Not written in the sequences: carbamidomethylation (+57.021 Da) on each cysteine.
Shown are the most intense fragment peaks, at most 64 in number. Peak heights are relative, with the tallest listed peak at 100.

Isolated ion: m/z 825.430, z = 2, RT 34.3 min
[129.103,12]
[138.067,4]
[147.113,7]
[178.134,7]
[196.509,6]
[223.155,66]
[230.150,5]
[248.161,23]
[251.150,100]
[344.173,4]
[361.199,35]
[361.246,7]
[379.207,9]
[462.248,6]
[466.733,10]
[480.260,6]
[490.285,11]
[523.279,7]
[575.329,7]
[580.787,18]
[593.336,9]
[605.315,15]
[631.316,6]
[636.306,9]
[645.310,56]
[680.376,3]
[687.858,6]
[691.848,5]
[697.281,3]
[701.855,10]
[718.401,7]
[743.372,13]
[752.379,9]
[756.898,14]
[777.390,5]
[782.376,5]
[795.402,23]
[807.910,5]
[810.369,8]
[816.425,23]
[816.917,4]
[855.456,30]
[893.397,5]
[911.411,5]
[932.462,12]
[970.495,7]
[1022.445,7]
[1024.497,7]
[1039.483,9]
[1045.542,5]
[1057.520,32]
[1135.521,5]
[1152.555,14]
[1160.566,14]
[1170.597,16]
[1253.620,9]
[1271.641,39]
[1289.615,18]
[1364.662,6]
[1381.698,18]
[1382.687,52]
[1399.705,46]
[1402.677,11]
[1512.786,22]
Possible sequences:
1) HLQTLSDHIDEITK 99%
Molecular formula: C71H116N20O25
Intensity explained: 88%
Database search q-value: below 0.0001
Observed mass: 1648.845 Da
Stretches of unproven order: none
Interpreted peaks: 147.113: y1 +K; 248.161: y2 +T; 361.246: y3 +I; 490.285: y4 +E; 605.315: y5 +D; 718.401: y6 +I; 855.456: y7 +H; 970.495: y8 +D; 1057.520: y9 +S; 1170.597: y10 +L; 1271.641: y11 +T; 1399.705: y12 +Q; 1512.786: y13 +L; 756.898: y13²⁺; 251.150: b2 +HL; 379.207: b3 +Q; 480.260: b4 +T; 593.336: b5 +L; 680.376: b6 +S; 795.402: b7 +D; 932.462: b8 +H; 466.733: b8²⁺; 1045.542: b9 +I; 523.279: b9²⁺; 1160.566: b10 +D; 580.787: b10²⁺; 1289.615: b11 +E; 645.310: b11²⁺; 1402.677: b12 +I; 701.855: b12²⁺; 752.379: b13²⁺ +T; 129.103: y1-H2O; 230.150: y2-H2O; 1253.620: y11-H2O; 1381.698: y12-H2O; 1382.687: y12-NH3; 691.848: y12-NH3²⁺; 361.199: b3-H2O; 462.248: b4-H2O; 575.329: b5-H2O; 777.390: b7-H2O; 636.306: b11-H2O²⁺; 743.372: b13-H2O²⁺; 223.155: a2; 816.425: precursor-H2O²⁺; 816.917: precursor-NH3²⁺

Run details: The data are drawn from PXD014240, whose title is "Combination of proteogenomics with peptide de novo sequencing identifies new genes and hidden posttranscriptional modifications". The sample analysed here came from Sordaria macrospora. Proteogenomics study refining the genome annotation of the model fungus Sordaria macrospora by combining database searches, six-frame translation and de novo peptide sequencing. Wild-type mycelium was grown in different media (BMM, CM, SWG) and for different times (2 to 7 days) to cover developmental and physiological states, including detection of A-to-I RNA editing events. The sample: strain: R19027 (wild type); genotype: wild type; genome: PRJNA391581; material: mycelium; time: 7 days; medium: BMM liquid medium; method: trypsin digestion, pH 8. Proteolysis was carried out with trypsin.